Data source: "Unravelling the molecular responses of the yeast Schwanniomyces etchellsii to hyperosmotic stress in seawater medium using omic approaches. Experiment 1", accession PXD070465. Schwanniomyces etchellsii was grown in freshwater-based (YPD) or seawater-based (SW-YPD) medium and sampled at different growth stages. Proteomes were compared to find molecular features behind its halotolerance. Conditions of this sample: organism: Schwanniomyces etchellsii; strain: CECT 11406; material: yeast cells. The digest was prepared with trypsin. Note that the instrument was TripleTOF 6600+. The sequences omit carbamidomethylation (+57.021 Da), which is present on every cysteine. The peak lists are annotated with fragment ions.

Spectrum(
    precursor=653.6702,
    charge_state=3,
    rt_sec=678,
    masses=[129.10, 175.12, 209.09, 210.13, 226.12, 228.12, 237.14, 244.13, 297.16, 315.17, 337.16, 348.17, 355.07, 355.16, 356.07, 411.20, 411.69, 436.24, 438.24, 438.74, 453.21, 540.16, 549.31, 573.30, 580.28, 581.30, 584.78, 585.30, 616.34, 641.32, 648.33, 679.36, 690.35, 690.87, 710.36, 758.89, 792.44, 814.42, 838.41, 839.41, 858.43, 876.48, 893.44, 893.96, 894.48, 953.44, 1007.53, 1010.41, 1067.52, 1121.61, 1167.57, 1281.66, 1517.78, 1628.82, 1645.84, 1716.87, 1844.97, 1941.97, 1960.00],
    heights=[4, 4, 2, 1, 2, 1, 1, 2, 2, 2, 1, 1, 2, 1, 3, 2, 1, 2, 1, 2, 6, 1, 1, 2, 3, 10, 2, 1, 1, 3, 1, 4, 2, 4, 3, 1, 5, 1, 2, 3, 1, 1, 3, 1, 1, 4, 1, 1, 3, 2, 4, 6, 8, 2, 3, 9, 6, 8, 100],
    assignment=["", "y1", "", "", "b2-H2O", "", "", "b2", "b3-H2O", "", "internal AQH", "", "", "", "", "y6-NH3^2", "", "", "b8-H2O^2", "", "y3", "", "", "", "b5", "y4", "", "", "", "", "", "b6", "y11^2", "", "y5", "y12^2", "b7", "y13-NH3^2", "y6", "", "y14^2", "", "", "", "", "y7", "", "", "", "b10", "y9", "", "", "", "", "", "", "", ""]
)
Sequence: DKAQHVITLDQEKYDR, 0.99
Modifications: none; Calculated monoisotopic mass: 1957.9858 Da; Matched intensity: 25%; Backbone bonds with an ion: 11 of 15; Measured neutral mass: 1957.989 Da; Residues whose order the peaks leave open: D1-K2, A3-Q4, T8-L9, Y14-D15